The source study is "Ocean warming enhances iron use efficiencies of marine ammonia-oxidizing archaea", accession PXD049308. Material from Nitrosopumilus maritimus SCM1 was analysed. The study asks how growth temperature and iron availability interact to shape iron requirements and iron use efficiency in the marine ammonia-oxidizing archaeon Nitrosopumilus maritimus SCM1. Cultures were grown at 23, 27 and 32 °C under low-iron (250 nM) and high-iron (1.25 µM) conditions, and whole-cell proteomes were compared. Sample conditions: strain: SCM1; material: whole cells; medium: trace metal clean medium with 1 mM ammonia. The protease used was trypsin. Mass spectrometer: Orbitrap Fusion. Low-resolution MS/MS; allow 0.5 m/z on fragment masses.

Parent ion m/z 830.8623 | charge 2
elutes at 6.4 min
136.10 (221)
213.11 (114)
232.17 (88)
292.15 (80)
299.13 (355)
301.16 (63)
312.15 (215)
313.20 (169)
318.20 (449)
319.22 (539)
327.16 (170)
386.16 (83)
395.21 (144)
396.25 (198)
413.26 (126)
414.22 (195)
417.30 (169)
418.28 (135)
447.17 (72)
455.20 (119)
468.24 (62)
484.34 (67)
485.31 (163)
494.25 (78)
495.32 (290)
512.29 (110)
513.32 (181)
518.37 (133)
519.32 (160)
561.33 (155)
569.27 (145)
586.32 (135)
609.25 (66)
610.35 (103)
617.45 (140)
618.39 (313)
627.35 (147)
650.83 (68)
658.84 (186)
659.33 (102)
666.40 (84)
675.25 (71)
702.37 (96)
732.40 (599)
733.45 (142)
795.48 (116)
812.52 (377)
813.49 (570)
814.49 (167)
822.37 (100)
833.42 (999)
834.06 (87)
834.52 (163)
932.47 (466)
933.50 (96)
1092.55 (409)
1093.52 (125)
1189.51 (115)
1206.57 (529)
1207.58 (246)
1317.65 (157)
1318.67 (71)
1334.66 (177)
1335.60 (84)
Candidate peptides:
* YYQNC(cam)VTGNNQSGR: almost certain, 99%
Elemental formula: C67H101N23O25S
Calculated mass: 1659.7060 Da
Explained intensity: 49%
Cleavages seen: 11 of 13
Protein: MscS Mechanosensitive ion channel (Nmar_1773, A9A3W9)
Precursor neutral mass: 1659.710 Da
Stretches of unproven order: G13-R14
Explained peaks:
136.10 (221) [n/a]
213.11 (114) [n/a]
232.17 (88) [y2]
292.15 (80) [n/a]
299.13 (355) [a2]
301.16 (63) [y3-H2O]
312.15 (215) [n/a]
313.20 (169) [n/a]
318.20 (449) [n/a]
319.22 (539) [y3]
327.16 (170) [b2]
386.16 (83) [n/a]
395.21 (144) [n/a]
396.25 (198) [n/a]
413.26 (126) [n/a]
414.22 (195) [n/a]
417.30 (169) [y8 2+]
418.28 (135) [n/a]
447.17 (72) [y4]
455.20 (119) [b3]
468.24 (62) [n/a]
484.34 (67) [n/a]
485.31 (163) [n/a]
494.25 (78) [n/a]
495.32 (290) [n/a]
512.29 (110) [n/a]
513.32 (181) [n/a]
518.37 (133) [n/a]
519.32 (160) [n/a]
561.33 (155) [y5]
569.27 (145) [b4]
586.32 (135) [n/a]
609.25 (66) [n/a]
610.35 (103) [n/a]
617.45 (140) [n/a]
618.39 (313) [n/a]
627.35 (147) [n/a]
650.83 (68) [n/a]
658.84 (186) [n/a]
659.33 (102) [n/a]
666.40 (84) [n/a]
675.25 (71) [y6]
702.37 (96) [n/a]
732.40 (599) [y7]
733.45 (142) [y7 isotope]
795.48 (116) [n/a]
812.52 (377) [n/a]
813.49 (570) [n/a]
814.49 (167) [n/a]
822.37 (100) [n/a]
833.42 (999) [y8]
834.06 (87) [n/a]
834.52 (163) [n/a]
932.47 (466) [y9]
933.50 (96) [y9 isotope]
1092.55 (409) [y10]
1093.52 (125) [y10 isotope]
1189.51 (115) [y11-NH3]
1206.57 (529) [y11]
1207.58 (246) [y11 isotope]
1317.65 (157) [y12-NH3]
1318.67 (71) [y12-NH3 isotope]
1334.66 (177) [y12]
1335.60 (84) [y12 isotope]